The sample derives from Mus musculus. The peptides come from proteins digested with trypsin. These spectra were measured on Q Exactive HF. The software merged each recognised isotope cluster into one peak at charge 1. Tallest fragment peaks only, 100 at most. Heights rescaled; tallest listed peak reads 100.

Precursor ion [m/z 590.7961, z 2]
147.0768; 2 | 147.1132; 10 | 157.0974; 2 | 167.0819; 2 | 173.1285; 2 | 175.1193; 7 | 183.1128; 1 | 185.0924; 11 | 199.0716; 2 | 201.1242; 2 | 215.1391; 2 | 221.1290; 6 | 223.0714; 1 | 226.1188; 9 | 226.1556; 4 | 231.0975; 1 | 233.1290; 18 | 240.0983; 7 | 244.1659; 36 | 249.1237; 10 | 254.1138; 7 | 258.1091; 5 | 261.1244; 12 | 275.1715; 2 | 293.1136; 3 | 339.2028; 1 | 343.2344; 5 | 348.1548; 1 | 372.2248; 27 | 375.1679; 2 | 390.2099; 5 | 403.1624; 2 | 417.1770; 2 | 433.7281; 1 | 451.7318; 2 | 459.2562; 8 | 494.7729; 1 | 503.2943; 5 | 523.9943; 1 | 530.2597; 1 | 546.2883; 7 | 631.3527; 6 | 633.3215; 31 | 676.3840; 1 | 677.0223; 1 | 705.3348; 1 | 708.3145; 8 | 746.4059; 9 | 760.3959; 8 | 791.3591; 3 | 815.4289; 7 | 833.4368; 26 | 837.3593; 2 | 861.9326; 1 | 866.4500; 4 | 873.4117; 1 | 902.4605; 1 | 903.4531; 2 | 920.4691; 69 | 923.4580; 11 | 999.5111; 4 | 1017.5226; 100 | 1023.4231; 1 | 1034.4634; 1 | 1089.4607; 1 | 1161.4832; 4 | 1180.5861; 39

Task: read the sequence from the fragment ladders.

The precursor, m/z 590.7961 with charge state 2+, has neutral mass 1179.578 Da.

The y series is read from the C-terminus and starts from water plus a proton (19.018):
y1 147.1132: +128.0954 = K
y2 275.1715: +128.0583 = Q
y3 372.2248: +97.0533 = P
y4 459.2562: +87.0314 = S
y5 546.2883: +87.0321 = S
y6 633.3215: +87.0332 = S
y7 746.4059: +113.0844 = L/I
y8 833.4368: +87.0309 = S
y9 920.4691: +87.0323 = S
y10 1017.5226: +97.0535 = P
What is left from the last y ion to MH+: 163.06 = Y

Stepping through the b ions from the N-terminus, beginning from a proton (1.007):
b2 261.1244: +260.1171 = possibly L/I + M(+15.99), or P + Y
b3 348.1548: +87.0304 = S

Result: YPSSISSSPQK, 1179.577 Da (calculated). Telling L from I takes more than these masses.

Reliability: 0.99
Identified fragments: 147.1132 = y1 | 275.1715 = y2 | 372.2248 = y3 | 459.2562 = y4 | 546.2883 = y5 | 633.3215 = y6 | 746.4059 = y7 | 833.4368 = y8 | 920.4691 = y9 | 1017.5226 = y10 | 261.1244 = b2 | 348.1548 = b3 | 815.4289 = y8-H2O | 902.4605 = y9-H2O | 451.7318 = y9-H2O++ | 999.5111 = y10-H2O | 417.1770 = b4-H2O | 530.2597 = b5-H2O | 791.3591 = b8-H2O | 233.1290 = a2 | 1180.5861 = prec | 157.0974 = int PS-CO | 167.0819 = int PS-H2O | 173.1285 = int SI-CO | 183.1128 = int SI-H2O | 185.0924 = int PS | 201.1242 = int SI | 226.1188 = int PQ